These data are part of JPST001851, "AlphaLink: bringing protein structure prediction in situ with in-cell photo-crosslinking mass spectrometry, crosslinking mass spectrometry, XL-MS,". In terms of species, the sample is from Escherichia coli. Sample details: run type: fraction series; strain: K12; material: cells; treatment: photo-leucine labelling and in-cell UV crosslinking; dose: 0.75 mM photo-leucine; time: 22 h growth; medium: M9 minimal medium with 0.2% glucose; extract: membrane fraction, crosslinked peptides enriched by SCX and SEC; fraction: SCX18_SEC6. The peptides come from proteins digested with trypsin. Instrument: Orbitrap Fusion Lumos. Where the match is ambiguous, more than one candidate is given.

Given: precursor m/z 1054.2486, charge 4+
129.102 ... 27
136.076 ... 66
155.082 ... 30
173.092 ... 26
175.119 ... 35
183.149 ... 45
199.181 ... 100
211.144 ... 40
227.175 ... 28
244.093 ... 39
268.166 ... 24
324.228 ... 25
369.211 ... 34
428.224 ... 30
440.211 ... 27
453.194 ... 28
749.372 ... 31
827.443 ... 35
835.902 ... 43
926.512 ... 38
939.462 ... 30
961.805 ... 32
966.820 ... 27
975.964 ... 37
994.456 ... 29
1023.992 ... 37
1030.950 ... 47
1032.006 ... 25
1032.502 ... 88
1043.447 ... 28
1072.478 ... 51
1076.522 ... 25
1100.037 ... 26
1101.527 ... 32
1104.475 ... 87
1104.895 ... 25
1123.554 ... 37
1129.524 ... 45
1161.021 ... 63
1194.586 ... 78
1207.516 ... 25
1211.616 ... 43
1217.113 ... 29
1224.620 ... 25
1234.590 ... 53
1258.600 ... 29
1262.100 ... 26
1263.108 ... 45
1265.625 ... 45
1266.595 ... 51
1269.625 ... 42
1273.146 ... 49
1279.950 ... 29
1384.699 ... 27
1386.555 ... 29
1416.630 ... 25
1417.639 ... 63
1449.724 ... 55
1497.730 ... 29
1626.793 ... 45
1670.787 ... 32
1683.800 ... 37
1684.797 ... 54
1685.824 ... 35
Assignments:
y(1)	175.119
y(3)	453.194
y(18) 2+	1104.475
y(19) 2+	1161.021
y(24) 2+	1416.630
b(2)	227.175
b(8)	827.443
b(9)	926.512
b(12)	1269.625
b(14)	1497.730
b(14) 2+	749.372
b(15)	1626.793
b(16)	1683.800
y(18)-CH4SO 2+	1072.478
a(2)	199.181
internal-GPI	268.166
internal-PII	324.228
imm(Y)	136.076
b(16) iso1	1684.797
Best hit: IIGATAHYVNDNLDEGPIIMQDVIHVDHTYTAEDM[+15.9949]MR
Reliability: 0.45
Next best: IIGATAHYVNDNLDEGPIIMQDVIHVDHTYTAEDMM[+15.9949]R, 0.40
The site of the modification is ambiguous.
Source protein: Formyltetrahydrofolate deformylase (purU, P37051)